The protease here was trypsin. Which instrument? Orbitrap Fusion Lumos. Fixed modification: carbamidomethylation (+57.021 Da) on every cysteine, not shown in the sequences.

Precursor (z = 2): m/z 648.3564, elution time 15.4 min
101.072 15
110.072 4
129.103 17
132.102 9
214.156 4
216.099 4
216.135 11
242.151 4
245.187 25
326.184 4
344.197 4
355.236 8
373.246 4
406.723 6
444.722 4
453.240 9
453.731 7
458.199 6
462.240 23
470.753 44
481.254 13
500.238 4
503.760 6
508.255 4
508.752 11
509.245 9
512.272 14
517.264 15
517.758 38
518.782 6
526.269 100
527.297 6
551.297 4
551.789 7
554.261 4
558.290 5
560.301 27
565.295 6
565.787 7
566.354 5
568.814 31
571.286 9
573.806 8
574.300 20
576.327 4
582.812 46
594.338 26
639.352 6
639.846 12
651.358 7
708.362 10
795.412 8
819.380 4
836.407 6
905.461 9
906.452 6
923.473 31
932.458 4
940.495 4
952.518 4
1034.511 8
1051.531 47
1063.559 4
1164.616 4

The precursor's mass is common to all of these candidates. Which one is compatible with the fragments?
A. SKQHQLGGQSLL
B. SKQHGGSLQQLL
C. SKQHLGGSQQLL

C.

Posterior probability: 0.99
Peak identities:
ion	m/z
Q immonium	101.072
H immonium	110.072
y1	132.102
internal QL-CO	214.156
internal SQ	216.099
b2	216.135
internal QL	242.151
y2	245.187
b6^2	326.184
b3	344.197
y3-H2O	355.236
y3	373.246
b9-NH3^2	453.731
b9^2	462.240
b4	481.254
b10-H2O^2	517.264
b10-NH3^2	517.758
b10^2	526.269
b11-H2O^2	573.806
b11-NH3^2	574.300
b5-H2O	576.327
b11^2	582.812
b5	594.338
precursor-H2O^2	639.352
precursor-NH3^2	639.846
b6	651.358
b8	795.412
b9-H2O	905.461
b9-NH3	906.452
b9	923.473
y9	952.518
b10-NH3	1034.511
b10	1051.531
y10-NH3	1063.559
b11	1164.616